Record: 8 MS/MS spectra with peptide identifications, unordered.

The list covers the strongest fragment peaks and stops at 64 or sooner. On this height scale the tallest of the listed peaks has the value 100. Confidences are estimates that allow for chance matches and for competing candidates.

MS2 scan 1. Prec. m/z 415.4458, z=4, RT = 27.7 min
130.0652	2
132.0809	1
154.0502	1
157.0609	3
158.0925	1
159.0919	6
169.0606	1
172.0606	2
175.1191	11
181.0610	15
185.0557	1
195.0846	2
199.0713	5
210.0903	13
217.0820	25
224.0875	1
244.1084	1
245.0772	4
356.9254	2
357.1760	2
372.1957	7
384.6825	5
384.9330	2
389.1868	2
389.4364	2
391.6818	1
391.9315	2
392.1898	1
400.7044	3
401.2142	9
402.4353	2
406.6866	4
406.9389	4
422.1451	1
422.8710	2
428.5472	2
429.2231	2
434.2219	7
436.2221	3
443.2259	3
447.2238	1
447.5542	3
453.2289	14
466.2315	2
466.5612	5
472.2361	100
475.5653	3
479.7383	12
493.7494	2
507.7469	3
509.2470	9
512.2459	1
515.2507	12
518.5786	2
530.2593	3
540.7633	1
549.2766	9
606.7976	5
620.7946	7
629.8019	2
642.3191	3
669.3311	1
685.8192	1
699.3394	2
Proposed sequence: DEGGWRSANREPER [very high, 99%]
Chemical formula: C67H103N25O25
Monoisotopic mass: 1657.7557 Da
Measured neutral mass: 1657.754 Da
Peak assignments: y1-NH3 (158.0925); immonium W (159.0919); y1 (175.1191); a2 (217.0820); int(GW) (244.1084); b2 (245.0772); y9(3+) (372.1957); y6-NH3(2+) (392.1898); y6(2+) (400.7044); y3 (401.2142); int(RSAN) (429.2231); y10(3+) (434.2219); y7(2+) (436.2221); y11(3+) (453.2289); y12(3+) (472.2361); y8(2+) (479.7383); y4-H2O (512.2459); y13(3+) (515.2507); y4 (530.2593); y9-NH3(2+) (549.2766); y10-NH3(2+) (642.3191); y5-NH3 (669.3311); y12-NH3(2+) (699.3394)

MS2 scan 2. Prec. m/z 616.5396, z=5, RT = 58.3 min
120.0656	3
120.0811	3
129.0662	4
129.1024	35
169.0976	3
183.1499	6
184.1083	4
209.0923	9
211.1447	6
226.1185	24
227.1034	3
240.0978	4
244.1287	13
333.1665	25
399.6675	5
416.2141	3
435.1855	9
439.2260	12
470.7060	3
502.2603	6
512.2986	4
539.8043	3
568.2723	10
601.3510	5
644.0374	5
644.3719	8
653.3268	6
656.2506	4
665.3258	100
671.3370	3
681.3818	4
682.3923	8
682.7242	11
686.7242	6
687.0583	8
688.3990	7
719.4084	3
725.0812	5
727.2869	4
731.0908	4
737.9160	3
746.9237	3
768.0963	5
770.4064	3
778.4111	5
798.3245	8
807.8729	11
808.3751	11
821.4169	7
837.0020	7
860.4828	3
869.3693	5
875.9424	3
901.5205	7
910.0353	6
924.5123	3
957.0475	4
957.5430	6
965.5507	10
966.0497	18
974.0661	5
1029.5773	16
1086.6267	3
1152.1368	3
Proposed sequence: DKPLVEPIKHKKFQVQEQQLPETRY [high, 90%]
Chemical formula: C140H224N38O40
Monoisotopic mass: 3077.6662 Da
Measured neutral mass: 3077.662 Da
Peak assignments: immonium F (120.0811); b2-H2O (226.1185); b2-NH3 (227.1034); b2 (244.1287); y5(2+) (333.1665); y3 (439.2260); y4 (568.2723); y5 (665.3258); b17(3+) (682.3923); b17(3+) M+1 (682.7242); b18(3+) (725.0812); y6 (778.4111)

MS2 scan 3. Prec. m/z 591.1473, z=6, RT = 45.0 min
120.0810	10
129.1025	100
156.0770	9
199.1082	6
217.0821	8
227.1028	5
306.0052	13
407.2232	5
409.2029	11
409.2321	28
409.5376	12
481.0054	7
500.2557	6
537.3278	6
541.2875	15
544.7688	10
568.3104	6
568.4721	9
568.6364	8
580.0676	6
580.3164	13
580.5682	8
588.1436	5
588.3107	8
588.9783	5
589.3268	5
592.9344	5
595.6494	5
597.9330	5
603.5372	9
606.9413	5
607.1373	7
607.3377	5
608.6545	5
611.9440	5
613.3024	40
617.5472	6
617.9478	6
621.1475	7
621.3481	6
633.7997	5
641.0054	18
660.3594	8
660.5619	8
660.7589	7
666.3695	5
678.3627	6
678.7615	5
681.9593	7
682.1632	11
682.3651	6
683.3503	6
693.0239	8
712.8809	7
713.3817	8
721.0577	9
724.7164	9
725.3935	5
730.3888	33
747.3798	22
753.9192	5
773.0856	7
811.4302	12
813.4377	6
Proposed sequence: DEWRPAERPEVKKPKDNLKPEGEFEKPRH [high, 90%]
Chemical formula: C157H245N47O47
Monoisotopic mass: 3540.8226 Da
Measured neutral mass: 3540.840 Da
Peak assignments: immonium F (120.0810); y1 (156.0770); a2 (217.0821); y6(2+) (407.2232); y10(3+) (409.2029); y3 (409.2321); y10(3+) M+1 (409.5376); y8(2+) (500.2557); y4 (537.3278); b13(3+) (541.2875); int(PKDNL) (568.3104); p-H2O(6+) (588.1436); p-NH3(6+) (588.3107); y15(3+) (608.6545); y10(2+) (613.3024); b10(2+) (633.7997); y16(3+) (641.0054); y5 (666.3695); b18(3+) (730.3888); b12(2+) (747.3798); b19(3+) (773.0856); b13(2+) (811.4302); y6 (813.4377)

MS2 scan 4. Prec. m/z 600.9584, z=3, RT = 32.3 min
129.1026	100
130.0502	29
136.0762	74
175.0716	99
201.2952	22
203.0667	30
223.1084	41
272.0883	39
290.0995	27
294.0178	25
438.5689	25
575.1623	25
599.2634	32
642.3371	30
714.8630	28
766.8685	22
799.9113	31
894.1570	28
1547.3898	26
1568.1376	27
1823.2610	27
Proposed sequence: DSSIDKKLNNSDKSYS [high, 90%]
Chemical formula: C74H121N21O31
Monoisotopic mass: 1799.8537 Da
Measured neutral mass: 1799.853 Da
Peak assignments: immonium Y (136.0762); a2 (175.0716); b2 (203.0667); b3-H2O (272.0883); b3 (290.0995); y5 (599.2634); y11(2+) (642.3371); b13-NH3(2+) (714.8630); b14(2+) (766.8685); y14(2+) (799.9113)

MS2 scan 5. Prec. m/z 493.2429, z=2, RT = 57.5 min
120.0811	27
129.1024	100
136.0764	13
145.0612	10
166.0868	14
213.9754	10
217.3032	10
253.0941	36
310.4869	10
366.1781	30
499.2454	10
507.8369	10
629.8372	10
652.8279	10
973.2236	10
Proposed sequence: DHLYYKF [high, 90%]
Chemical formula: C49H64N10O12
Monoisotopic mass: 984.4705 Da
Measured neutral mass: 984.471 Da
Peak assignments: immonium F (120.0811); immonium Y (136.0764); y1 (166.0868); b2 (253.0941); b3 (366.1781)

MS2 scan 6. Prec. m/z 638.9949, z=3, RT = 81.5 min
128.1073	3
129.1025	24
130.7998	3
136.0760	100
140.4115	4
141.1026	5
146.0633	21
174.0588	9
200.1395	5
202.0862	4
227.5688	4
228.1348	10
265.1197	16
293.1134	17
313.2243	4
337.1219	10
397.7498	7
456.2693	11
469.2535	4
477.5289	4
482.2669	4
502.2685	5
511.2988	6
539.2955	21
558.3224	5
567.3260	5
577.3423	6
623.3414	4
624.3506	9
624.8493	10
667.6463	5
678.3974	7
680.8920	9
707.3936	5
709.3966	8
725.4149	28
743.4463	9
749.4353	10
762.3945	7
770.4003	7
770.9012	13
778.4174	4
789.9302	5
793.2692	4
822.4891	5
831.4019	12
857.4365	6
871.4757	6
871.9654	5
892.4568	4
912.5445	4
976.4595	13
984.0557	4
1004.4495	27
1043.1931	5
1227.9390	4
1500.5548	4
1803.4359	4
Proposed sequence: [+42.0106]-MYEPRVGEPAANKLNIA [high, 90%]
Chemical formula: C84H135N23O26S
Monoisotopic mass: 1913.9669 Da
Measured neutral mass: 1913.963 Da
Peak assignments: immonium Y (136.0760); a1 (146.0633); b1 (174.0588); int(LN-CO) (200.1395); int(LN) (228.1348); int(YE-CO) (265.1197); int(YE) (293.1134); b2 (337.1219); y9(2+) (456.2693); int(PRVGE) (539.2955); y14(2+) (725.4149); y7 (743.4463); y15(2+) (789.9302); y16(2+) (871.4757); a8 (976.4595); b8 (1004.4495)

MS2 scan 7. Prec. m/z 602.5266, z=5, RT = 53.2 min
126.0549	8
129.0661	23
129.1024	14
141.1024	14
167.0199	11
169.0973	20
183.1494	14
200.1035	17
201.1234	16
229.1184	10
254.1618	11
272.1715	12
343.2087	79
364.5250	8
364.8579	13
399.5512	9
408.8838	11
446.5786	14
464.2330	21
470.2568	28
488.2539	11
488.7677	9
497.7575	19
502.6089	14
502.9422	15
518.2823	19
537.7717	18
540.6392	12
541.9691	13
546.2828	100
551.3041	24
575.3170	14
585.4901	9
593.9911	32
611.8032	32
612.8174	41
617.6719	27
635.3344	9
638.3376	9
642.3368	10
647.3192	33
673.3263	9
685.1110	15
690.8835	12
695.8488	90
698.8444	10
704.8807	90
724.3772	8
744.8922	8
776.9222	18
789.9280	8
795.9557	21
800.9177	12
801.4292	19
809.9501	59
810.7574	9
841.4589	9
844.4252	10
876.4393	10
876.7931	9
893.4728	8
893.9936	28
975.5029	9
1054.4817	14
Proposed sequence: DKEHRAPRPHLAPLPAMPPPPERRQD [high, 90%]
Chemical formula: C131H210N44O36S
Monoisotopic mass: 3007.5675 Da
Measured neutral mass: 3007.597 Da
Peak assignments: int(AP-CO) (141.1024); int(AP) (169.0973); int(PR) (254.1618); y9(3+) (364.5250); b10(3+) (408.8838); b11(3+) (446.5786); y12(3+) (464.2330); b12(3+) (470.2568); y8(2+) (497.7575); b13(3+) (502.6089); b13(3+) M+1 (502.9422); y9-NH3(2+) (537.7717); y9(2+) (546.2828); int(KEHR) (551.3041); y10(2+) (611.8032); b10(2+) (612.8174); y11(2+) (647.3192); y12(2+) (695.8488); b12(2+) (704.8807); b13-NH3(2+) (744.8922); y14(2+) (800.9177); b14-NH3(2+) (801.4292); b14(2+) (809.9501); b16(2+) (893.9936)

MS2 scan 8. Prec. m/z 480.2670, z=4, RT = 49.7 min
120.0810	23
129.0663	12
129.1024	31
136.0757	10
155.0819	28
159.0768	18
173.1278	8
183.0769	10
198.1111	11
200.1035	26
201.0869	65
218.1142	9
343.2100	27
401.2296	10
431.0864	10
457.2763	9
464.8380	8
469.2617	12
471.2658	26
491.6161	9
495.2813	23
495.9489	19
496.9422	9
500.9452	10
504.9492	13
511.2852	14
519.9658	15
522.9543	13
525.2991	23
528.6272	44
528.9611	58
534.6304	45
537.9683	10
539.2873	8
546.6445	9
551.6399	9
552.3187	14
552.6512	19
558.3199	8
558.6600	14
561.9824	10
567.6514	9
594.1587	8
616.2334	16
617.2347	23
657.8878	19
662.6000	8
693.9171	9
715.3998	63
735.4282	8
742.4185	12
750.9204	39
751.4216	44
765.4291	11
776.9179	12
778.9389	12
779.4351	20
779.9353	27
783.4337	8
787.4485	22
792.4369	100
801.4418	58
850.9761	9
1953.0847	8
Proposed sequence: DAKRLIGRKFEDATVQA [high, 90%]
Chemical formula: C83H140N26O26
Monoisotopic mass: 1917.0432 Da
Measured neutral mass: 1917.039 Da
Peak assignments: immonium F (120.0810); a2 (159.0768); y2-H2O (200.1035); y2-NH3 (201.0869); y2 (218.1142); b4 (471.2658); b13(3+) (500.9452); b14(3+) (534.6304); b15(3+) (567.6514); b11(2+) (657.8878); b12(2+) (715.3998); b13(2+) (750.9204); b13(2+) M+1 (751.4216); b14-H2O(2+) (792.4369); b14(2+) (801.4418); b15(2+) (850.9761)

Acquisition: The sample is from Trichoplusia ni. Complexes overexpressed in High Five cells, purified by HisTrap and size-exclusion chromatography; in-solution urea denaturation, DTT/IAA, digestion with trypsin, LysC or AspN (semi-specific N-terminal search); Orbitrap Exploris 480. Recorded for this sample: strain: High Five cells; material: purified recombinant human UBR4/KCMF1/CALM1 complex with copurified insect proteins; extract: HisTrap affinity and size-exclusion purification. Proteins were cut into peptides with Asp-N. Fragmentation by HCD; spectra measured on Orbitrap Exploris 480.